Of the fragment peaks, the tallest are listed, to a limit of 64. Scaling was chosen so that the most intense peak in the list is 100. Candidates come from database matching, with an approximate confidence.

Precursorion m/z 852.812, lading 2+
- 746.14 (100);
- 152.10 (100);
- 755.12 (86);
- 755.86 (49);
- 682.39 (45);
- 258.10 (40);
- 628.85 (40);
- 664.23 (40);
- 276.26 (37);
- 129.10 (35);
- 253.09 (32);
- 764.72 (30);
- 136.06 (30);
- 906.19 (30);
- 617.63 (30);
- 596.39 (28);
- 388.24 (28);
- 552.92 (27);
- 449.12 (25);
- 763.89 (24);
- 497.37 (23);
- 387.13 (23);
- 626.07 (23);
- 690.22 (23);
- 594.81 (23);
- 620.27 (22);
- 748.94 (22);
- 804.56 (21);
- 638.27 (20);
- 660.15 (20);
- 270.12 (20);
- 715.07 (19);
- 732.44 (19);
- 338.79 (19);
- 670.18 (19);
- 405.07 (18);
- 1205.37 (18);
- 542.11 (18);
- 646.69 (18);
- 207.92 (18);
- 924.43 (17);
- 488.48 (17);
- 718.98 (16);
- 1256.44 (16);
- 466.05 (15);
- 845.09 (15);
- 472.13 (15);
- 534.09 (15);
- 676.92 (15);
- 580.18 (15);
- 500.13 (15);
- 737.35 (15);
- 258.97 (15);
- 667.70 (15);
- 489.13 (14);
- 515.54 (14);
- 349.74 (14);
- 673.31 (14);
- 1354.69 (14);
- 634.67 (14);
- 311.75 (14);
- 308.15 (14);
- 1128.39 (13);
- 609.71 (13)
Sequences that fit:
- HDGRES(ph)LES(ph)EEEK: very strong
Calculated monoisotopic mass: 1703.6077 Da
Share of listed intensity explained: 23%
Cleavages seen: 6 of 12
From protein: Zinc finger CCHC domain-containing protein 2 (Zcchc2, Q69ZB8)
Organism: Mus musculus
Observed mass: 1703.609 Da
Residues the ladder does not order: H1-D2, G3-R4, E5-S6, L7-S9, E12-K13
Explained peaks:
129.10	y1-H2O
253.09	b2
258.10	y2-H2O
276.26	y2
387.13	y3-H2O
388.24	y3-NH3
405.07	y3
449.12	b4-NH3
466.05	b4
472.13	y7^2+
534.09	y4
620.27	y9^2+
664.23	b6-H3PO4
732.44	y6-H3PO4
1354.69	y11-H3PO4

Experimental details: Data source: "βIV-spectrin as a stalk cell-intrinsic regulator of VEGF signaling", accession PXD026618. The sample analysed here came from Mus musculus. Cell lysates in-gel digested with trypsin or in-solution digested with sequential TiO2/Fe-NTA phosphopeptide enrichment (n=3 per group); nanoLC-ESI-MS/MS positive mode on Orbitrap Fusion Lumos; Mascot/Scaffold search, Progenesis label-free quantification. The sample: material: endothelial cells; extract: phosphopeptide enrichment, TiO2. Run on Orbitrap Fusion Lumos. The fragment scans are low resolution (about ±0.5 m/z).